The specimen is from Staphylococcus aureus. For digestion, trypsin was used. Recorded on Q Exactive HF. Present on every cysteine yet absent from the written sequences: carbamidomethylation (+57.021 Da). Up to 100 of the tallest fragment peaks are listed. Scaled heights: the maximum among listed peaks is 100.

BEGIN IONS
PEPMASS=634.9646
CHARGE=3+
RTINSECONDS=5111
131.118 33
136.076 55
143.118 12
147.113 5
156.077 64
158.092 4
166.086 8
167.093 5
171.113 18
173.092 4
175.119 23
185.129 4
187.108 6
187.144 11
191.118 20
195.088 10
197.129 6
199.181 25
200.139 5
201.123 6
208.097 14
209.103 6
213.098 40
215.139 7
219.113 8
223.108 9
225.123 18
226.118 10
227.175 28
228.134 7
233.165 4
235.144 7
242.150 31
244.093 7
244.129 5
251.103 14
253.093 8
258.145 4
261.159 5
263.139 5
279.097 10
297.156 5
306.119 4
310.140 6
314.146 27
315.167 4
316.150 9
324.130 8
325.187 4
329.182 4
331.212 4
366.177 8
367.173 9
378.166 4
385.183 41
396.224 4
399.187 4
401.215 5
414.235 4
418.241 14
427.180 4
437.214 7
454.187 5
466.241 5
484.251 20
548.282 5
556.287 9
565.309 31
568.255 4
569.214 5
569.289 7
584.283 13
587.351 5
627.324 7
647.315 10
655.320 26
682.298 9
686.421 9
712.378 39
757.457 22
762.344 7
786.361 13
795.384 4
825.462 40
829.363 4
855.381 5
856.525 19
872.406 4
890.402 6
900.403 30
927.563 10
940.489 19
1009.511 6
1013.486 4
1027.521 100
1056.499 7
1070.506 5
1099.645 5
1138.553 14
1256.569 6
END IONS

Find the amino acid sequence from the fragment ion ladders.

The precursor ion (m/z 634.9646, charge 3+) has a neutral mass of 1901.872 Da.

From a start of water plus a proton (19.018), the y ions read from the C-terminal end:
y1 156.077: +137.059 = H
y2 213.098: +57.021 = G
y3 314.146: +101.048 = T
y4 385.183: +71.037 = A
y5 484.251: +99.068 = V
y6 647.315: +163.064 = Y
y7 762.344: +115.029 = D
y? 890.402: +128.058 = tentatively Q, or A + G, order unknown
End of the y ladder to MH+: 1012.48 = residues not identified by this step

b series from the N-terminal end, starting value H+ (1.007):
b2 219.113: +218.106 = tentatively A + F, order unknown
b? 584.283: +365.170 = residues not identified by this step
b? 655.320: +71.037 = A
b? 786.361: +131.041 = M
b? 900.403: +114.042 = N
b? 1013.486: +113.083 = L/I
b? 1070.506: +57.020 = G
b? 1256.569: +186.063 = tentatively W, or A + D, or E + G, order unknown

Between the cleavages of b 1070.506 and y 762.344, by the precursor mass: 71.04 = A

The steps fix {218.106}{365.170}AMNLGADYVATGH, where a mass stands for residues that they leave open. Leu and Ile weigh the same, so both are written L.

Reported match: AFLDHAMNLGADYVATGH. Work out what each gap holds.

AF weighs 218.106, for the gap of 218.106.
LDH weighs 365.170, for the gap of 365.170.
Peptide mass: 1901.873 Da (calculated).

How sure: secure
Peak assignments: 136.076 (Imm-Y) | 156.077 (y1) | 191.118 (a2) | 195.088 (y2-H2O) | 213.098 (y2) | 219.113 (b2) | 242.150 (int. LGA) | 244.093 (int. GAD) | 314.146 (y3) | 324.130 (int. DHA) | 329.182 (int. VATG) | 366.177 (int. LDH) | 367.173 (y4-H2O) | 378.166 (int. DYV) | 385.183 (y4) | 437.214 (int. LDHA) | 454.187 (int. HAMN) | 466.241 (y5-H2O) | 484.251 (y5) | 556.287 (a5) | 584.283 (b5) | 627.324 (a6) | 647.315 (y6) | 655.320 (b6) | 762.344 (y7) | 786.361 (b7) | 872.406 (a8) | 890.402 (y9) | 900.403 (b8) | 1013.486 (b9) | 1070.506 (b10) | 1256.569 (b12)